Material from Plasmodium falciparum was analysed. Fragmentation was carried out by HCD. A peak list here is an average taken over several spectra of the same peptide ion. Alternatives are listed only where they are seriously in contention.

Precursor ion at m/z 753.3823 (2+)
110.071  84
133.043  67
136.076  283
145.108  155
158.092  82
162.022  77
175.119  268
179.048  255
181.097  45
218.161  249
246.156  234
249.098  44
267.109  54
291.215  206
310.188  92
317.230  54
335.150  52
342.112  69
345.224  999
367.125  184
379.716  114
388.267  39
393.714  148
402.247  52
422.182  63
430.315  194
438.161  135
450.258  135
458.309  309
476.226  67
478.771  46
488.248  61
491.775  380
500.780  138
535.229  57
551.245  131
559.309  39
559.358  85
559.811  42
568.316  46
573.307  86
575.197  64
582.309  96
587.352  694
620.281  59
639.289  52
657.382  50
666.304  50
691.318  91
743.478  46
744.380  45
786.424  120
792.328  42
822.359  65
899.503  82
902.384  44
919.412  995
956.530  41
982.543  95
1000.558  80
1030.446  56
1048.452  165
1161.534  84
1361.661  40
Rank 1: (itraq4)-TVIEPMAC(cam)DGLR
Match confidence: firm
Other possibilities: -
Modified residues: an iTRAQ 4-plex tag on the N-terminus and carbamidomethylation on C8; Chemical formula: C60[13C]3H108N17[15N]O20S2; Monoisotopic mass: 1504.7500 Da; Share of listed intensity explained: 56%
Peak labels: immonium C(cam) (133.04) | tag ion (145.11) | y1-NH3 (158.09) | y1 (175.12) | a1 (218.16) | b1 (246.16) | a2 (317.23) | b2 (345.22) | a3 (430.32) | b3 (458.31) | a4 (559.36) | internal PMAC(cam)D (575.20) | b4 (587.35) | y5 (620.28) | y6 (691.32) | precursor-H2O 2+ (744.38) | y7 (822.36) | y8-NH3 (902.38) | y8 (919.41) | y9-H2O (1030.45) | y9 (1048.45) | b9 (1161.53)